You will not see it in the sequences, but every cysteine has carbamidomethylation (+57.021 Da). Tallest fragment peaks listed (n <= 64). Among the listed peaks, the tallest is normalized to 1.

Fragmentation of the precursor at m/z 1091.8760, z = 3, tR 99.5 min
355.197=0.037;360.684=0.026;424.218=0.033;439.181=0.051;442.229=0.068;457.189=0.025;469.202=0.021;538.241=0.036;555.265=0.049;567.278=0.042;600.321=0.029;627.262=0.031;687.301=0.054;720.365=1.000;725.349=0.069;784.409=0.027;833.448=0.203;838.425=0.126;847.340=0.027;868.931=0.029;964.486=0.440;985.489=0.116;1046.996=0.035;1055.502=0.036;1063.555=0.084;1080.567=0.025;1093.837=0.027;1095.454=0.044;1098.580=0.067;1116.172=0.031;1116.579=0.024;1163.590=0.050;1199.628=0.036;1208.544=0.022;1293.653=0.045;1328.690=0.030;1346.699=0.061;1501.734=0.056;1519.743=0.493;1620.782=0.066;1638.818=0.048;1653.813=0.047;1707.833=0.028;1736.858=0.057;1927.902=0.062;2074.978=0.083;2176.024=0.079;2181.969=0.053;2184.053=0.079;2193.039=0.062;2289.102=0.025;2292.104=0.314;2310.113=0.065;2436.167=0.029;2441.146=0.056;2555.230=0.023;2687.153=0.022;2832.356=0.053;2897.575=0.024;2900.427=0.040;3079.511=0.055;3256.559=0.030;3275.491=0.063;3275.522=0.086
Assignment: GTPVSPADIFLTFGYSTPEETVMIPETFAR
Certainty: 0.99
Modifications: none
Theoretical neutral mass: 3272.5951 Da
Backbone bonds with an ion: 16 of 29
Stretches of unproven order: G1-V4, P6-D8, G14-Y15, P18-E19, E20-T21, P25-R30
Annotation: y(6) = 720.365 | y(13) = 1519.743 | y(8) = 964.486 | b(22)-H2O = 2292.104 | y(7) = 833.448 | b(9) = 838.425 | b(10) = 985.489 | y(9) = 1063.555 | y(18) = 2074.978 | y(19) = 2176.024 | b(8) = 725.349 | b(5) = 442.229 | b(11) = 1098.580 | y(14) = 1620.782 | b(22) = 2310.113 | b(21)-H2O = 2193.039 | y(17) = 1927.902 | b(13) = 1346.699 | b(17)-H2O = 1736.858 | y(13)-H2O = 1501.734 | b(23) = 2441.146 | internal-PEETVM = 687.301 | y(25) = 2832.356 | b(16) = 1653.813 | y(11) = 1293.653 | internal-PVSPAD = 567.278 | b(4) = 355.197 | b(12) = 1199.628 | b(5)-H2O = 424.218 | b(13)-H2O = 1328.690 | y(21) = 2436.167 | y(15) = 1707.833 | y(6)++ = 360.684 | internal-TPEE = 457.189 | b(11)-H2O = 1080.567 | y(20) = 2289.102

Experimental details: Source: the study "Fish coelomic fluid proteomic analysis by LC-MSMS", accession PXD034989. Protein digestion was performed with trypsin. The mass spectrometer used for acquisition was timsTOF Pro.